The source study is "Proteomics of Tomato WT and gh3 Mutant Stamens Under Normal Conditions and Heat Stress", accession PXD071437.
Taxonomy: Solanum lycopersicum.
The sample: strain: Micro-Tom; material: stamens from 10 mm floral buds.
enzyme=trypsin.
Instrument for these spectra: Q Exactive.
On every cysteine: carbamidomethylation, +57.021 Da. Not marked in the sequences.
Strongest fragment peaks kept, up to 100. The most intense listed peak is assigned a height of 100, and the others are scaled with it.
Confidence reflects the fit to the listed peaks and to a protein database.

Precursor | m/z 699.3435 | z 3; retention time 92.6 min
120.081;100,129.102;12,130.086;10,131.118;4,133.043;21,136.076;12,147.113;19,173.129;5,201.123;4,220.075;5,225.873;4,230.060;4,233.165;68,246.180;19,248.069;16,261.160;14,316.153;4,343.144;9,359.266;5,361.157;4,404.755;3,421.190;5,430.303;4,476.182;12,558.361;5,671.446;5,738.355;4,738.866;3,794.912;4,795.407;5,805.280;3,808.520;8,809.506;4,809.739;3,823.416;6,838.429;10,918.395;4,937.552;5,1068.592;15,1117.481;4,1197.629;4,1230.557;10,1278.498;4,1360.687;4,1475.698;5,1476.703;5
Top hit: FLCSLDYEMEHIQAIVK (0.99)
Elemental formula: C94H146N22O28S2
Calculated mass: 2095.0118 Da
Error: -1.5 ppm
Explained intensity: 90%
Bond coverage: 15 of 16
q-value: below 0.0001
Residues the ladder does not order: F1-L2
Labelled peaks: {"120.08": "F immonium", "129.10": "y1-H2O", "130.09": "y1-NH3", "133.04": "C(cam) immonium", "136.08": "Y immonium", "147.11": "y1", "173.13": "int(SL-CO)", "201.12": "int(SL)", "220.08": "int(CS-CO)", "230.06": "int(CS-H2O)", "233.17": "a2", "246.18": "y2", "248.07": "int(CS)", "261.16": "b2", "316.15": "int(SLD)", "343.14": "int(LCS-H2O)", "359.27": "y3", "361.16": "int(LCS)", "404.76": "y7(2+)", "421.19": "b3", "430.30": "y4", "476.18": "int(CSLD)", "558.36": "y5", "671.45": "y6", "738.36": "y12(2+)", "794.91": "y13(2+)", "795.41": "y13(2+) 13C", "808.52": "y7", "838.43": "y14(2+)", "937.55": "y8", "1068.59": "y9", "1197.63": "y10", "1360.69": "y11", "1475.70": "y12", "1476.70": "y12 13C"}